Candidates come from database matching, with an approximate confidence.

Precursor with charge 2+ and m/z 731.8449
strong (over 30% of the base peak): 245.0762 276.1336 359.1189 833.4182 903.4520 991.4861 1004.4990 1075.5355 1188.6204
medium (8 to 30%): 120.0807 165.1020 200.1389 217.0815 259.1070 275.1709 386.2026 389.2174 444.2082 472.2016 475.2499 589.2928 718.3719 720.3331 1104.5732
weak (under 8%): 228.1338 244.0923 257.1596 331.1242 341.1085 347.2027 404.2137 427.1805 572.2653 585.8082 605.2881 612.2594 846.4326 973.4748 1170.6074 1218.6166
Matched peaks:
- 275.1709: y2
- 404.2137: y3
- 475.2499: y4
- 589.2928: y5
- 720.3331: y6
- 833.4182: y7
- 991.4861: y9
- 1104.5732: y10
- 1218.6166: y11
- 245.0762: b2
- 359.1189: b3
- 472.2016: b4
- 257.1596: y2-18
- 386.2026: y3-18
- 572.2653: y5-17
- 973.4748: y9-18
- 341.1085: b3-18
- 612.2594: b6-18
- 217.0815: a2
- 331.1242: a3
- 444.2082: a4
- 200.1389: internal-NI-28
- 228.1338: internal-NI
- 244.0923: internal-EN
Hits:
- DENISALMNAEQK (99%)
Modifications: none | Calculated monoisotopic mass: 1461.6770 Da | Share of listed intensity explained: 51% | Cleavages seen: 9 of 12 | From protein: UPF0342 protein SAV1845 (SAV1845, Q99T33) | Residues: 80-92 | Taxon: Staphylococcus aureus | Precursor neutral mass: 1461.675 Da | Order taken from the database: D1-E2, S5-A6, Q12-K13
Looks chimeric with: FQLATGQLEETAR (2+), giving b2 276.1336, y3 347.2027, b3 389.2174, y5 605.2881, y6 718.3719, y7 846.4326, y8 903.4520, y9 1004.4990, y10 1075.5355, y11 1188.6204

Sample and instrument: The specimen is from Staphylococcus aureus. Recorded for this sample: extract: insoluble protein fraction, trypsin digest. Enzymatic digestion was performed using trypsin. Source instrument: Q Exactive.